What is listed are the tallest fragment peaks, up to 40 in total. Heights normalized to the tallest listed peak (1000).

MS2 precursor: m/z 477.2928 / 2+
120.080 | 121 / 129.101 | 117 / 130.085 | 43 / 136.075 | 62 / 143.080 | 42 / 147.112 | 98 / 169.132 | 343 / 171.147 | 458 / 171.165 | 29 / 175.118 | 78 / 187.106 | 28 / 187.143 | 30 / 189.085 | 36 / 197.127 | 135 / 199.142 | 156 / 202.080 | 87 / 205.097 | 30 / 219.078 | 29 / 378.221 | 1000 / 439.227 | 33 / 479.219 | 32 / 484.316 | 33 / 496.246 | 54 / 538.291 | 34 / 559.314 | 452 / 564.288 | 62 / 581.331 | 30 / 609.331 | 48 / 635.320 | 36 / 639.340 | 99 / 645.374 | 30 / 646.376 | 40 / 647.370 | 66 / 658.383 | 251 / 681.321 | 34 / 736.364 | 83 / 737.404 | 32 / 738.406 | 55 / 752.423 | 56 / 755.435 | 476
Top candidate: VVPVANNLK [fairly confident]
Modifications: none; Formula: C43H76N12O12; Precursor mass error: +0.5 ppm; Explained intensity: 74%; Bond coverage: 4 of 8; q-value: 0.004; Measured neutral mass: 952.571 Da; Residues whose order the peaks leave open: A5-L8
Ions assigned:
129.101: y1-H2O
130.085: y1-NH3
147.112: y1
169.132: internal VP-CO
171.147: a2
197.127: internal VP
199.142: b2
378.221: y7 2+
496.246: internal PVANN
559.314: y5
609.331: internal PVANNL
658.383: y6
738.406: y7-NH3
755.435: y7

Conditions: Proteins were subjected to digestion with trypsin. Fragmentation was carried out by HCD, with Orbitrap Exploris 480 as the instrument.